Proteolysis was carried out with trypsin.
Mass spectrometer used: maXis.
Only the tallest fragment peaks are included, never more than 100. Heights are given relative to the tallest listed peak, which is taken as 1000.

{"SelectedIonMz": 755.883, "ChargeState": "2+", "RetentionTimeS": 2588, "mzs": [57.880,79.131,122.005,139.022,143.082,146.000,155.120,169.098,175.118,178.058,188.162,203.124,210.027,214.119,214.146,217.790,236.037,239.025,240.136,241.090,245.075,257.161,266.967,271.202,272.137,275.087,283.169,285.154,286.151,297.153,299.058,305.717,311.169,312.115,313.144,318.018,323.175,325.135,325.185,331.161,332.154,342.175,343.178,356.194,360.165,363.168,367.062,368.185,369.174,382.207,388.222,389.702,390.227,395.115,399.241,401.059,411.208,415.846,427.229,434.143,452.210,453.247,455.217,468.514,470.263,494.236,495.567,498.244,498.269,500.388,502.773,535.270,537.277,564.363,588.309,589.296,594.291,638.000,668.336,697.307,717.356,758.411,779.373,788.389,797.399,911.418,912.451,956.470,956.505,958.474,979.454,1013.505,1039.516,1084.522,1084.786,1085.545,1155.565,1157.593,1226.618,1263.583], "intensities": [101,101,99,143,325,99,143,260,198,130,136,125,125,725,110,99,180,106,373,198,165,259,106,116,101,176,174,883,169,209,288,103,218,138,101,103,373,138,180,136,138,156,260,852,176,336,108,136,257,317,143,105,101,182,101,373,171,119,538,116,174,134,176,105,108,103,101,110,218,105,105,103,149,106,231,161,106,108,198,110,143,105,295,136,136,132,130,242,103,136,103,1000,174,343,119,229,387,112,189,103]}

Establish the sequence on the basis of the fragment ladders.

The neutral mass of the precursor (m/z 755.883, 2+) is 1509.751 Da.

In the y series, reading runs from the C-terminus and begins at water plus a proton (19.018):
y1 175.118: +156.100 = R
y(n) 588.309: +413.191 = an open gap
y(n) 717.356: +129.047 = E
y(n) 788.389: +71.033 = A
y(n) 956.470: +168.081 = a gap, perhaps A + P
y(n) 1013.505: +57.035 = G
y(n) 1155.565: +142.060 = maybe A + A
y(n) 1226.618: +71.053 = A
Taking the last y ion from MH+ leaves 284.14 = a gap, perhaps F + H, or Q + R

The b ladder begins at 1.007 (a proton) and is read from the N-terminus:
b2 143.082: +142.075 = maybe A + A
b3 214.119: +71.037 = A
b4 285.154: +71.035 = A
b5 356.194: +71.040 = A
b6 427.229: +71.035 = A
b7 498.269: +71.040 = A

Putting the steps together: <gap 142.075>AAAAAG<gap 168.081>AE<gap 413.191>R. This is not a full sequence.

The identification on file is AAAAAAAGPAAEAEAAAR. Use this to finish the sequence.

The gap of 142.075 is AA, calculated 142.074.
The gap of 168.081 is PA, calculated 168.090.
The gap of 413.191 is AEAAA, calculated 413.191.
The whole peptide comes to 1509.754 Da, against 1509.751 measured.

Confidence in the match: very strong
Matched peaks:
143.08,b2
175.12,y1
214.12,b3
240.14,int(PAA)
257.16,a4
285.15,b4
297.15,int(AAGP)
356.19,b5
369.17,int(PAAE)
427.23,b6
498.24,y11-H2O++
498.27,b7
537.28,b8-H2O
588.31,y6
717.36,y7
788.39,y8
956.47,y10
1013.51,y11
1084.52,y12
1155.57,y13
1226.62,y14